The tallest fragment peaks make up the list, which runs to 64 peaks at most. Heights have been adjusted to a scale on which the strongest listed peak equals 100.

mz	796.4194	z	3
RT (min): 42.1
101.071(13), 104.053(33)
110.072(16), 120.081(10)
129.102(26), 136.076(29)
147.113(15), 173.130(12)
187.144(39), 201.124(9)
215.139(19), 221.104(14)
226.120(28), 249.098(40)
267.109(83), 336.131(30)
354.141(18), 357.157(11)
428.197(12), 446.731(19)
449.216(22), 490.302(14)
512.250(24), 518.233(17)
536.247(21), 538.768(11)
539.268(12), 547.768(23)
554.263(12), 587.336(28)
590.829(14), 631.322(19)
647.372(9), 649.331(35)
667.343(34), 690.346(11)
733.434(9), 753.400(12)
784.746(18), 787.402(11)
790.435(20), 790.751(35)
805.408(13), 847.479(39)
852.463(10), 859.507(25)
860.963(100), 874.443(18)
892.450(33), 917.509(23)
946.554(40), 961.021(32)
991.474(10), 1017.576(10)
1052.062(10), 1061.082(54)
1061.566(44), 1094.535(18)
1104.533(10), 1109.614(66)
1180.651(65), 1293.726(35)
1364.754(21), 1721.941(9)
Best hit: EHSLSLPQMALAYVNSRPFVK
Match confidence: fairly high
Chemical formula: C108H171N29O30S | Monoisotopic mass: 2386.2467 Da | Precursor error: -4.3 ppm | Bonds covered: 15 of 20 | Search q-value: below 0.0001 | From protein: Protein tas (Celly_1056, F0RET0) | Species: Cellulophaga lytica | Measured neutral mass: 2386.236 Da | Order not shown by the fragments: E1-H2, P7-Q8, S16-R17, P18-V20
Matched peaks: 147.11 is y1 | 490.30 is y4 | 733.43 is y6 | 847.48 is y7 | 946.55 is y8 | 1109.61 is y9 | 1180.65 is y10 | 590.83 is y10++ | 1293.73 is y11 | 647.37 is y11++ | 1364.75 is y12 | 860.96 is y15++ | 917.51 is y16++ | 961.02 is y17++ | 1017.58 is y18++ | 1061.08 is y19++ | 267.11 is b2 | 354.14 is b3 | 554.26 is b5 | 667.34 is b6 | 892.45 is b8 | 446.73 is b8++ | 512.25 is b9++ | 1094.54 is b10 | 547.77 is b10++ | 129.10 is y1-H2O | 852.46 is y15-NH3++ | 1052.06 is y19-H2O++ | 249.10 is b2-H2O | 336.13 is b3-H2O | 449.22 is b4-H2O | 536.25 is b5-H2O | 649.33 is b6-H2O | 874.44 is b8-H2O | 538.77 is b10-H2O++ | 631.32 is b12-NH3++ | 790.75 is prec-NH3+++ | 173.13 is SL-CO internal | 201.12 is SL internal | 226.12 is PQ internal | 357.16 is PQM internal | 428.20 is PQMA internal | 101.07 is imm. Q | 104.05 is imm. M | 110.07 is imm. H | 120.08 is imm. F | 136.08 is imm. Y | 539.27 is b10-H2O++ isotope

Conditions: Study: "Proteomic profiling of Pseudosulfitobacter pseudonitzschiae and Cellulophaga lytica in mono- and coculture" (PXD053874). The study's record names Cellulophaga lytica and Pseudosulfitobacter pseudonitzschiae. Sample conditions: material: cells from agar colonies; medium: RMAR agar (1.2% agar). Protease: trypsin. MS/MS on Orbitrap Exploris 480, fragmentation by HCD.